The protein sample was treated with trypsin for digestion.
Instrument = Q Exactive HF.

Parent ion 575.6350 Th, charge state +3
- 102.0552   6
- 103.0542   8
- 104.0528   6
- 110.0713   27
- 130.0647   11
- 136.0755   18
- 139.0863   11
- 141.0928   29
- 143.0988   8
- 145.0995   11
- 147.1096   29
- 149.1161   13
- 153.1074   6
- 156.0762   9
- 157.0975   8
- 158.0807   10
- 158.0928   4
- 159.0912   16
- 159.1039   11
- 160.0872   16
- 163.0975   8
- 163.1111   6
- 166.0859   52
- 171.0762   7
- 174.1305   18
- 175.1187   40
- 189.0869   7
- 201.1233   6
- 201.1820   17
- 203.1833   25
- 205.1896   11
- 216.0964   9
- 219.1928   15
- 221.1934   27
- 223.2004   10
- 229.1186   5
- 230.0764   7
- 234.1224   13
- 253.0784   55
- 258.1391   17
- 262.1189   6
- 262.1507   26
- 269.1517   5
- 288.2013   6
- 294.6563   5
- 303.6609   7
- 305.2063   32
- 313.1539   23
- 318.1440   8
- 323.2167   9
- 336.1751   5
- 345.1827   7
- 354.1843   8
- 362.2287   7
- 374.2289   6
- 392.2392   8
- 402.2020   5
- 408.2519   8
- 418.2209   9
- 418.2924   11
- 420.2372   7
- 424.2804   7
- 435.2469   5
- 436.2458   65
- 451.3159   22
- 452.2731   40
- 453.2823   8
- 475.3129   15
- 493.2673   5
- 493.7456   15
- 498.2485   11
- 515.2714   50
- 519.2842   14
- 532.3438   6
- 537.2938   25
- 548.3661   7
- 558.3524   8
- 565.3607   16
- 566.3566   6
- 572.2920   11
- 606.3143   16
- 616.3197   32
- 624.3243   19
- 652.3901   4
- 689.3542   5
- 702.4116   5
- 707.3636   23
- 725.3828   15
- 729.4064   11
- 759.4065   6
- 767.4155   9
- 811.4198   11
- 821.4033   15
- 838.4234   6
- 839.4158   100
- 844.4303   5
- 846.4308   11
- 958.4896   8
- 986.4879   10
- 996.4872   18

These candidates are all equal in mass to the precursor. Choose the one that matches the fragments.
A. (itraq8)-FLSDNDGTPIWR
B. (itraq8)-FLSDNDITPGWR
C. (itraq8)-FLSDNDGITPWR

Answer: B
Matched b and y ions by option: 9 for A, 13 for B and 9 for C.

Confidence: 99%
Ion assignments: {"y(1) +R": 175.1187, "y(3) +GW": 418.2209, "y(4) +P": 515.2714, "y(4)++": 258.1391, "y(5) +T": 616.3197, "y(6) +I": 729.4064, "y(7) +D": 844.4303, "y(8) +N": 958.4896, "b(1) +(itraq8)-F": 452.2731, "b(2) +L": 565.3607, "b(3) +S": 652.3901, "b(4) +D": 767.4155, "b(6) +ND": 996.4872, "y(1)-NH3": 158.0928, "y(4)-NH3": 498.2485, "a(1)": 424.2804, "imm(W)": 159.0912}